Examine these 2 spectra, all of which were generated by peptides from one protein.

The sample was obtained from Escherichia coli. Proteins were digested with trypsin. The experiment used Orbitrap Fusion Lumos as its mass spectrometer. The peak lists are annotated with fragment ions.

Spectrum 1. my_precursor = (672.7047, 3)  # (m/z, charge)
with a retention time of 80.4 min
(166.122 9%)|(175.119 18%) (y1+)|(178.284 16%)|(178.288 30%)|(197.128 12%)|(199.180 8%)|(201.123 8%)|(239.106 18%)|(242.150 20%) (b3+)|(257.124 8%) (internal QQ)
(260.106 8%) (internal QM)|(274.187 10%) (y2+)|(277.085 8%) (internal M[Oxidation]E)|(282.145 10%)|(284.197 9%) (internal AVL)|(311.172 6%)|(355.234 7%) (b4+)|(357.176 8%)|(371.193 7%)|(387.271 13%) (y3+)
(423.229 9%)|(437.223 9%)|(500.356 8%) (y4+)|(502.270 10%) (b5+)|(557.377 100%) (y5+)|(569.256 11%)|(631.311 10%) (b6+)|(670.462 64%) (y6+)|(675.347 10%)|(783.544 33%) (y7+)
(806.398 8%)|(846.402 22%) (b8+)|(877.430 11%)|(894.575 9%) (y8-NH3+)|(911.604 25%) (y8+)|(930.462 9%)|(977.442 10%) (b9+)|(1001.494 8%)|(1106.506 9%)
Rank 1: AAVLM[Oxidation]ESQMQQLIGILVR 99%

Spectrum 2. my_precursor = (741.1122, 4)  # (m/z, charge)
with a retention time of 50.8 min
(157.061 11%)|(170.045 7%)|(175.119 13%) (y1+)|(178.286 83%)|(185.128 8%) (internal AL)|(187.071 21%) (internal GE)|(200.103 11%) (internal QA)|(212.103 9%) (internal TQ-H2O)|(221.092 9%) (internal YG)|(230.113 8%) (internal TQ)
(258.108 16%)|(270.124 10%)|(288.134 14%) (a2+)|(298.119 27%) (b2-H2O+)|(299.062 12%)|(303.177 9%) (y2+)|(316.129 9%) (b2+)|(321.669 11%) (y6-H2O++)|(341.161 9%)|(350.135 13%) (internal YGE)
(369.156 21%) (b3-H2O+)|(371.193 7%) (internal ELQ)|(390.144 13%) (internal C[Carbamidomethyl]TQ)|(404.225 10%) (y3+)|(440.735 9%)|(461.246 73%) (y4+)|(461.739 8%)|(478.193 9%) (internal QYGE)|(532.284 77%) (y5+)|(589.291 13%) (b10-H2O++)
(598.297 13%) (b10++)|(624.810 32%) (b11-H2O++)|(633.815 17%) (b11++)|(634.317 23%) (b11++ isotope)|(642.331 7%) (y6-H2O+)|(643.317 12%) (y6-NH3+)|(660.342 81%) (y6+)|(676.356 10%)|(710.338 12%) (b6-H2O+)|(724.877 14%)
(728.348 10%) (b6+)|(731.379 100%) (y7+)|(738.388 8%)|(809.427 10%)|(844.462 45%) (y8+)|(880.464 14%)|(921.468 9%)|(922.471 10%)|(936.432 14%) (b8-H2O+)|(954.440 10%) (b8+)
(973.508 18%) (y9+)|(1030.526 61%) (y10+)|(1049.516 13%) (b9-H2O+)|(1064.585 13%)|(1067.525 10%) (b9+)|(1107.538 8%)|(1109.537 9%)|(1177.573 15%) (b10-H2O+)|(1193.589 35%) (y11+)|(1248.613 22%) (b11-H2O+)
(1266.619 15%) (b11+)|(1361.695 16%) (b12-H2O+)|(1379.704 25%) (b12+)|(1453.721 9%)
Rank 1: EWAANRPELQALC[Carbamidomethyl]TQYGELAQAGTQR 99%

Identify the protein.
Bifunctional protein PutA (putA, P09546).

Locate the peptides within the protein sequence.
AAVLMESQMQQLIGILVR (713-730), EWAANRPELQALCTQYGELAQAGTQR (1148-1173).

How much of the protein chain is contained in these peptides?
The peptides include 44 of the 1320 residues of the protein (3%).